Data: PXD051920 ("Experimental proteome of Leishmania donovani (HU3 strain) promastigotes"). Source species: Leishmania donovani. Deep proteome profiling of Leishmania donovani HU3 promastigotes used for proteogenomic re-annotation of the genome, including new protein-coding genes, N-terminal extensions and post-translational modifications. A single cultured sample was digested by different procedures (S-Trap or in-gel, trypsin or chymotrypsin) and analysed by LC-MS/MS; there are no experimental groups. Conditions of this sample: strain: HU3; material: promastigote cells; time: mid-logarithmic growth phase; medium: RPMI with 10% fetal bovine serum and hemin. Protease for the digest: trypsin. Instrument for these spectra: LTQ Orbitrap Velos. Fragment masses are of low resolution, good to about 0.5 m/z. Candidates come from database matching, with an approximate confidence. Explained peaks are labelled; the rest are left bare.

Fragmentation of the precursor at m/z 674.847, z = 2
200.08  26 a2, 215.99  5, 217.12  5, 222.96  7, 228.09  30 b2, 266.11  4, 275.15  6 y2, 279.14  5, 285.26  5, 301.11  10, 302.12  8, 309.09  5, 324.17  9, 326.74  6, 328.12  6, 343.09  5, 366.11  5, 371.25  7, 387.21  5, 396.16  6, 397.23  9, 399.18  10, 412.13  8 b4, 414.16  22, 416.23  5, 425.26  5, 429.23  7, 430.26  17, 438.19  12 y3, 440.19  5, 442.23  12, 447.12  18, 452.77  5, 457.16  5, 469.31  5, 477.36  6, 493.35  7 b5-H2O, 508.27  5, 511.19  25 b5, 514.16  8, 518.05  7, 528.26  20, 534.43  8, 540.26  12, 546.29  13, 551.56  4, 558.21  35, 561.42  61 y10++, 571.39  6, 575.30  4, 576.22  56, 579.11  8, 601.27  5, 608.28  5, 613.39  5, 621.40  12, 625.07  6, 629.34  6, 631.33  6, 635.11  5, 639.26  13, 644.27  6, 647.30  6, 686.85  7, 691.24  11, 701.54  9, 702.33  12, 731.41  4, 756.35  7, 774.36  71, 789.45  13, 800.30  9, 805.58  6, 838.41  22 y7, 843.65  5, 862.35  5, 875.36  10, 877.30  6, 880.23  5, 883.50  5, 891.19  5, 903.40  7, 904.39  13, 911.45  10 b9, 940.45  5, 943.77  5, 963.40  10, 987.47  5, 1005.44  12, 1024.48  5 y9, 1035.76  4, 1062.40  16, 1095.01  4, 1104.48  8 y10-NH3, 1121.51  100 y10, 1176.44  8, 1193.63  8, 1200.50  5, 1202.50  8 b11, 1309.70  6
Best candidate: NLPSVDDGLYQK
Confidence: 99%
Theoretical neutral mass: 1347.6670 Da; Explained intensity: 29%; Bond coverage: 7 of 11; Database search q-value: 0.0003; Precursor neutral mass: 1347.679 Da